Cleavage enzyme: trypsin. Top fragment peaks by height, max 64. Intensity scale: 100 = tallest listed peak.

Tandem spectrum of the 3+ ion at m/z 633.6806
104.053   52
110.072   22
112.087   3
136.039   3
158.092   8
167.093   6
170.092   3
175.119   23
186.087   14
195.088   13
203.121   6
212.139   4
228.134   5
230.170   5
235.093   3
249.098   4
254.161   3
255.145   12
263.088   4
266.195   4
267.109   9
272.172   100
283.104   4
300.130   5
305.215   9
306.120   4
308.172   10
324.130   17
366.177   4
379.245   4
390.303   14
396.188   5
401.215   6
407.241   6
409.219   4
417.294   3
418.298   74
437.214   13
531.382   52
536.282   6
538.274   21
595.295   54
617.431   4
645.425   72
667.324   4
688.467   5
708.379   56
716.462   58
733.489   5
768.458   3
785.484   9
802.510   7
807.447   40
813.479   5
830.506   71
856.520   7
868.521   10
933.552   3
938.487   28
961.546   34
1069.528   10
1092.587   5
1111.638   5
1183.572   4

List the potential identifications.
1. [+304.2071]-LINANMMVLGHEPR (99%)

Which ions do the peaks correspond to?
104.05 -> imm. M, 110.07 -> imm. H, 112.09 -> imm. R-NH3, 158.09 -> y_1-NH3, 167.09 -> int(GH-CO), 175.12 -> y_1, 186.09 -> int(NA), 195.09 -> int(GH), 228.13 -> int(IN), 235.09 -> int(MM-CO), 249.10 -> int(HE-H2O), 254.16 -> y_2-H2O, 255.15 -> y_2-NH3, 263.09 -> int(MM), 267.11 -> int(HE), 272.17 -> y_2, 300.13 -> int(NAN), 305.22 -> whole tag, 306.12 -> int(GHE-H2O), 308.17 -> int(LGH), 324.13 -> int(GHE), 390.30 -> a_1, 401.22 -> y_3, 407.24 -> int(VLGH), 418.30 -> b_1, 437.21 -> int(LGHE), 531.38 -> b_2, 538.27 -> y_4, 595.30 -> y_5, 617.43 -> a_3, 645.43 -> b_3, 688.47 -> a_4, 708.38 -> y_6, 716.46 -> b_4, 802.51 -> a_5, 807.45 -> y_7, 813.48 -> b_5-NH3, 830.51 -> b_5, 933.55 -> a_6, 938.49 -> y_8, 961.55 -> b_6, 1069.53 -> y_9, 1092.59 -> b_7, 1183.57 -> y_10

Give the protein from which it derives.
26S proteasome non-ATPase regulatory subunit 14 (PSMD14, O00487), residues 162 to 175.

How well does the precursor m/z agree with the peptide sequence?
Compared with the calculated m/z (633.6803), the error amounts to +0.5 ppm.